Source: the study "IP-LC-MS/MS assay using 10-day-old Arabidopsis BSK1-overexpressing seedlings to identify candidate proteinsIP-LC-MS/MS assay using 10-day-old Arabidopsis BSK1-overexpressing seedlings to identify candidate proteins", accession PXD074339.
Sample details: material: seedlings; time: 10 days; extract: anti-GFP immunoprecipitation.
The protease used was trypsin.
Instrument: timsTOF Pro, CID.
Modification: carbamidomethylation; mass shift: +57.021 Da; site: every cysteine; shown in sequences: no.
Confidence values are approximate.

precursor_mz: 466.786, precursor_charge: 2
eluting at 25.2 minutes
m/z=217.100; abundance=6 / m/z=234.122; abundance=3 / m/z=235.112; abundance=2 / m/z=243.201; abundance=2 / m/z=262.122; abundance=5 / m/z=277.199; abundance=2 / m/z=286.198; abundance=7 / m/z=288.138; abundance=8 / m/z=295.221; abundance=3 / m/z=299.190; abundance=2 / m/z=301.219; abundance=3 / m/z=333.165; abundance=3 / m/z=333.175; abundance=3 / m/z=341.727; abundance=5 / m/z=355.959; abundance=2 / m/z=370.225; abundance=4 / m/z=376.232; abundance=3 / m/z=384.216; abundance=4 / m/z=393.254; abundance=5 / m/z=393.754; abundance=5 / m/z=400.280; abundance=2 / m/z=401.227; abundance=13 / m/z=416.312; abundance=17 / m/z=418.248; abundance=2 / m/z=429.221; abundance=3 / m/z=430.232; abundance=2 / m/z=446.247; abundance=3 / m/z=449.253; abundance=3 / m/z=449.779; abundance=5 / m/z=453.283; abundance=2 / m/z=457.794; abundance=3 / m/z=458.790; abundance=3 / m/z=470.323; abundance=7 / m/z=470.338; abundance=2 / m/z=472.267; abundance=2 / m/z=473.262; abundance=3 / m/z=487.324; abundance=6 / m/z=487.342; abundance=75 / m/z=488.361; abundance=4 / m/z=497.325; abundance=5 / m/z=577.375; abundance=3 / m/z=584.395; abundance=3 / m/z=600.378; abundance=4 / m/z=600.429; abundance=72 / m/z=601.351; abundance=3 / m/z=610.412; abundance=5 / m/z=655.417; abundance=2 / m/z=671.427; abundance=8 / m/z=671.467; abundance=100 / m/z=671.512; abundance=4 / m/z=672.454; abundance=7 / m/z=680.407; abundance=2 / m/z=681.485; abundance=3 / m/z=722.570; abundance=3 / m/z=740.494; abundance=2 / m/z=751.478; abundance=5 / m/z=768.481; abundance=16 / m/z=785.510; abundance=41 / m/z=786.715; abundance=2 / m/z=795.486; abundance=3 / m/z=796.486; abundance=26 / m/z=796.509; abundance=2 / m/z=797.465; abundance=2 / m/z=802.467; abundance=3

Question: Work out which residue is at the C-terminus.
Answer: Arginine, symbol R.

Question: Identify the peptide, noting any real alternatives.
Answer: FNALAIKR
Estimated confidence: high

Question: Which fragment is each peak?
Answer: 262.12 (b2), 333.17 (b3), 393.25 (y7++), 418.25 (a4), 429.22 (b4-NH3), 446.25 (b4), 457.79 (p-H2O++), 487.34 (y4), 600.43 (y5), 671.47 (y6), 768.48 (y7-NH3), 785.51 (y7)